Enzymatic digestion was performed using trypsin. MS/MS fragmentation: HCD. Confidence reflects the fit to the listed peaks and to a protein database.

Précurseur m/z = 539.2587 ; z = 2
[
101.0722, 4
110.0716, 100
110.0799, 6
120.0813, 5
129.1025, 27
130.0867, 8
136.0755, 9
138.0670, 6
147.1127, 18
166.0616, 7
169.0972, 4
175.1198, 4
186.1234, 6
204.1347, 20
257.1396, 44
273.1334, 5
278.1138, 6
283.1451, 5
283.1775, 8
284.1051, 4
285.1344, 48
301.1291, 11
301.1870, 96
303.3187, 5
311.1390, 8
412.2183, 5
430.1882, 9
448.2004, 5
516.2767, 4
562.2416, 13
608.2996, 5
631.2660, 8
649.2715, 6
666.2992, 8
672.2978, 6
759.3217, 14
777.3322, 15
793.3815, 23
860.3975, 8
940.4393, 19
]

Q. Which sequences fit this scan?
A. HFYNSQPGK
Chance of being right: 99%

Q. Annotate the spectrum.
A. 101.0722: imm. Q, 110.0716: imm. H, 120.0813: imm. F, 129.1025: y1-H2O, 130.0867: y1-NH3, 136.0755: imm. Y, 147.1127: y1, 186.1234: y2-H2O, 204.1347: y2, 257.1396: a2, 278.1138: internal-YN, 283.1451: internal-FY-CO, 283.1775: y3-H2O, 285.1344: b2, 301.1870: y3, 311.1390: internal-FY, 412.2183: y4-NH3, 430.1882: b3-H2O, 448.2004: b3, 516.2767: y5, 562.2416: b4, 631.2660: b5-H2O, 649.2715: b5, 759.3217: b6-H2O, 777.3322: b6, 793.3815: y7

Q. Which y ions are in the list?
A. y1, y2, y3, y5 and y7.